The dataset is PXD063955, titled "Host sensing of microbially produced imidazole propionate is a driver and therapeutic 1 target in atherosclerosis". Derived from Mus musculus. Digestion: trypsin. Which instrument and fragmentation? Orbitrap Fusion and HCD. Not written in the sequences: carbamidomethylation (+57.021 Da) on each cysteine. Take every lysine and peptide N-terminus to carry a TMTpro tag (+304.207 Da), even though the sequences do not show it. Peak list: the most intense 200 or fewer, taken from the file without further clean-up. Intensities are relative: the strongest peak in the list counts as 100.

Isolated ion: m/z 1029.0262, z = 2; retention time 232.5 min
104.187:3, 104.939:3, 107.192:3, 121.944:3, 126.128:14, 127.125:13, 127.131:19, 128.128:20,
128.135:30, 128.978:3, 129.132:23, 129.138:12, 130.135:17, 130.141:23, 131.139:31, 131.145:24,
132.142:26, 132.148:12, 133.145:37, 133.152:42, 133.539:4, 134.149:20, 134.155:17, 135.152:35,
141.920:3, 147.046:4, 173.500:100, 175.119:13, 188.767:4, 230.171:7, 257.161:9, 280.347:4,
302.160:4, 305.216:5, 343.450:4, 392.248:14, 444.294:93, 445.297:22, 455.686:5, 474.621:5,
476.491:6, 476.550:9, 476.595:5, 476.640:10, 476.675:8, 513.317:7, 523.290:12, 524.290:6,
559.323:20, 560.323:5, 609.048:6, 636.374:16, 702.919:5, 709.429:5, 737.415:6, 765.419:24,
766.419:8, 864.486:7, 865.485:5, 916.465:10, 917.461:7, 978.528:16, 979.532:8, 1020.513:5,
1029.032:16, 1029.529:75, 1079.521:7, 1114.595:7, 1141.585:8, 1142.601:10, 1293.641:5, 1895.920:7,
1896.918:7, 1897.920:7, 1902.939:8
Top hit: SMLEVNYPMEN[Deamidated]GIVR
Estimated probability: 0.99
Precursor mass error: +4.1 ppm | Matched intensity: 68% | Backbone bonds with an ion: 10 of 14 | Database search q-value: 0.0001 | Neutral mass: 2056.038 Da | Order taken from the database: P8-E10, G12-V14
Peak identities: 126.128 reporter, 127.125 reporter, 127.131 reporter, 128.128 reporter, 128.135 reporter, 129.132 reporter, 129.138 reporter, 130.135 reporter, 130.141 reporter, 131.139 reporter, 131.145 reporter, 132.142 reporter, 132.148 reporter, 133.145 reporter, 133.152 reporter, 134.149 reporter, 134.155 reporter, 135.152 reporter, 175.119 y1, 257.161 y2-17, 305.216 tag ion, 392.248 b1, 444.294 y4, 445.297 y4+i, 523.290 b2, 524.290 b2+i, 559.323 y5, 560.323 y5+i, 636.374 b3, 765.419 b4, 766.419 b4+i, 864.486 b5, 865.485 b5+i, 916.465 y8, 917.461 y8+i, 978.528 b6, 979.532 b6+i, 1020.513 precursor-17^2, 1029.032 precursor^2, 1079.521 y9, 1141.585 b7